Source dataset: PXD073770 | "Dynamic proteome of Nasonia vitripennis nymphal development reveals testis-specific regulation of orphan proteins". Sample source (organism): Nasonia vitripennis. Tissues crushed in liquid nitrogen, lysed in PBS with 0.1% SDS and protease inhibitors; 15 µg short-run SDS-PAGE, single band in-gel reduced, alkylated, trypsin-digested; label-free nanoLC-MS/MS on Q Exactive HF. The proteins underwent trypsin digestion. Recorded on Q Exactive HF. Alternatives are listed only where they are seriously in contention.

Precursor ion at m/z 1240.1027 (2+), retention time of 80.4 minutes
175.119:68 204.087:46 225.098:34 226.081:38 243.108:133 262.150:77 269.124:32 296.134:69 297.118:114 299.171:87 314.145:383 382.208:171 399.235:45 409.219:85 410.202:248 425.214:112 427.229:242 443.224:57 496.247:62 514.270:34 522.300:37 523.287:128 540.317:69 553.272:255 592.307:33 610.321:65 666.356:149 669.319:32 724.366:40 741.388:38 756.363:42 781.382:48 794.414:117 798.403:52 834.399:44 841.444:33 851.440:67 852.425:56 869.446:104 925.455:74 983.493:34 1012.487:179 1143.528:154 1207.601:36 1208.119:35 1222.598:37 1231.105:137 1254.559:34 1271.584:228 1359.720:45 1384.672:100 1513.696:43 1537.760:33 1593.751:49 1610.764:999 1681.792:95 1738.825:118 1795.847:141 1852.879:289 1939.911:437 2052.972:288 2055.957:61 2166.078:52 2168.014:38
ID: QNAILSGGGAPEIQMSMQLGAYSR
Confidence: 99%
PTMs: none
Formula: C104H171N31O35S2
Monoisotopic mass: 2478.1995 Da
Share of listed intensity explained: 88%
Bonds covered: 21 of 23
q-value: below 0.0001
Assignments: [(175.119, "y1"), (225.098, "b2-H2O"), (226.081, "b2-NH3"), (243.108, "b2"), (262.150, "y2"), (296.134, "b3-H2O"), (297.118, "b3-NH3"), (299.171, "internal NAI"), (314.145, "b3"), (399.235, "a4"), (409.219, "b4-H2O"), (410.202, "b4-NH3"), (425.214, "y3"), (427.229, "b4"), (496.247, "y4"), (522.300, "b5-H2O"), (523.287, "b5-NH3"), (540.317, "b5"), (553.272, "y5"), (610.321, "b6-NH3"), (666.356, "y6"), (724.366, "b8-NH3"), (741.388, "b8"), (781.382, "b9-NH3"), (794.414, "y7"), (798.403, "b9"), (851.440, "b10-H2O"), (852.425, "b10-NH3"), (869.446, "b10"), (925.455, "y8"), (1012.487, "y9"), (1143.528, "y10"), (1231.105, "parent-H2O 2+"), (1254.559, "y11-NH3"), (1271.584, "y11"), (1384.672, "y12"), (1593.751, "y14-NH3"), (1610.764, "y14"), (1681.792, "y15"), (1738.825, "y16"), (1795.847, "y17"), (1852.879, "y18"), (1939.911, "y19"), (2052.972, "y20"), (2166.078, "y21")]